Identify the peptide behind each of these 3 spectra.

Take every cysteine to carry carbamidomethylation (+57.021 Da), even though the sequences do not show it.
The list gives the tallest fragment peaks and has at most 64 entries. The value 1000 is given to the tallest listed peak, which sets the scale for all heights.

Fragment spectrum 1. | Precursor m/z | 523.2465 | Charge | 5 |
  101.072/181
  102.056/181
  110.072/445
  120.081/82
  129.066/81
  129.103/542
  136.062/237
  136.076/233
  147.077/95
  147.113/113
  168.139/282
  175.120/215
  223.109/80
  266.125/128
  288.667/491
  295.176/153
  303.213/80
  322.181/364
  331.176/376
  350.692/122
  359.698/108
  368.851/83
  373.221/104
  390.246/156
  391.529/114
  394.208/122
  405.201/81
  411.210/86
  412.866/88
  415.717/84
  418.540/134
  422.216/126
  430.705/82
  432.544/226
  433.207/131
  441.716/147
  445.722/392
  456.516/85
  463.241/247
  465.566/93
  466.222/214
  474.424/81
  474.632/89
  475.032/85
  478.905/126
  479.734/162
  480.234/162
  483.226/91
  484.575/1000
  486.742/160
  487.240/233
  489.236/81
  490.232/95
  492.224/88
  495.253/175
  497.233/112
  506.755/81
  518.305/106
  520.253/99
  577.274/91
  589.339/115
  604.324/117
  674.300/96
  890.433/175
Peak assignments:
175.120  y1
303.213  y2
390.246  y3
518.305  y4
589.339  y5
295.176  y5 2+
359.698  y6 2+
890.433  y8
445.722  y8 2+
495.253  y9 2+
266.125  b2
422.216  b4
373.221  y3-NH3
350.692  y6-H2O 2+
486.742  y9-NH3 2+
604.324  b6-CH4SO
101.072  imm(Q)
102.056  imm(E)
110.072  imm(H)
136.076  imm(Y)
Peptide: HQGVM(ox)VGM(ox)GQKDCYVGDEAQSKR (prob. 90%)
Mass error: +14.7 ppm; Source protein: Beta-actin-like protein 2 (ACTBL2, Q562R1); Protein positions: 41-63; Organism: Homo sapiens

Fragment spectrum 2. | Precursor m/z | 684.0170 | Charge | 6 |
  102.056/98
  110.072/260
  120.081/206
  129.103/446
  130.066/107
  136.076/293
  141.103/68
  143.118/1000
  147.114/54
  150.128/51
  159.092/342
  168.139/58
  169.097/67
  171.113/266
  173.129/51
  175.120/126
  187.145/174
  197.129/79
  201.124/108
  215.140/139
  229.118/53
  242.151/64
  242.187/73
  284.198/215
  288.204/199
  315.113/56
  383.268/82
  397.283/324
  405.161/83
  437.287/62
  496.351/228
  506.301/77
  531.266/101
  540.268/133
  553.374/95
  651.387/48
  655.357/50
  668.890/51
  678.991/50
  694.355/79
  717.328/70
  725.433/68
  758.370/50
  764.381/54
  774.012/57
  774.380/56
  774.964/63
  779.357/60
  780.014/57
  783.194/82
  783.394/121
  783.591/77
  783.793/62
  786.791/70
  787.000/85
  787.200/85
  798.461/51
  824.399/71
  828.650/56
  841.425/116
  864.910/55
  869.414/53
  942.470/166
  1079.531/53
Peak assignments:
175.120  y1
288.204  y2
694.355  y5
841.425  y6
942.470  y7
1079.531  y8
540.268  y8 2+
678.991  y15 3+
717.328  y16 3+
779.357  y17 3+
171.113  b2
284.198  b3
774.964  b14 2+
824.399  y6-NH3
531.266  y8-H2O 2+
143.118  a2
187.145  LT-CO internal
197.129  LT-H2O internal
215.140  LT internal
242.187  LK internal
506.301  TLKY internal
102.056  imm(E)
110.072  imm(H)
120.081  imm(F)
136.076  imm(Y)
159.092  imm(W)
Peptide: GILTLKYPIEHGIITNWDDM(ox)EKIWHHTFYNELR (prob. 90%)
Mass error: +3.0 ppm

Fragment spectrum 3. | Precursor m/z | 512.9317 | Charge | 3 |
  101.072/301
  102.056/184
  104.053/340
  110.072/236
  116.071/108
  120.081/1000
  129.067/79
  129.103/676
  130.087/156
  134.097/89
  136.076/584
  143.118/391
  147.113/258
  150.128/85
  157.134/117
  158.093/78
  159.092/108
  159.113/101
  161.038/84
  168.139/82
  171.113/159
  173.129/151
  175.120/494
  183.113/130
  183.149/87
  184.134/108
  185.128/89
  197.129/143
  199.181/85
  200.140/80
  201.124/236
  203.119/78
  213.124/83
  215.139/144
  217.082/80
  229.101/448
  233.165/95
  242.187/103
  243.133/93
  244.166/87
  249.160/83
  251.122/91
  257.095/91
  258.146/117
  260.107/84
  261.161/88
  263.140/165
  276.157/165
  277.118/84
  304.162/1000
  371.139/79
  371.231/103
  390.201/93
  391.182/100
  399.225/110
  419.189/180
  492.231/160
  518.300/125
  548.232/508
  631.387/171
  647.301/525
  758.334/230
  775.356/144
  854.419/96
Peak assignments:
175.120  y1
304.162  y2
419.189  y3
548.232  y4
647.301  y5
775.356  y6
242.187  b2
371.231  b3
631.387  b5
158.093  y1-NH3
758.334  y6-NH3
390.201  EIF internal
518.300  KEIF internal
101.072  imm(Q)
102.056  imm(E)
104.053  imm(M)
120.081  imm(F)
Peptide: LKEIFMQVEDER (prob. 98%)
Mass error: +5.1 ppm; Source protein: Myosin-10 (MYH10, P35580); Protein positions: 1851-1862; Organism: Homo sapiens

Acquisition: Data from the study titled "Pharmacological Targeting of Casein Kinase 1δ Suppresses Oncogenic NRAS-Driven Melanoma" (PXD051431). The material is from Homo sapiens. Cleavage enzyme: trypsin. The spectra come from Q Exactive, and fragmentation was by HCD.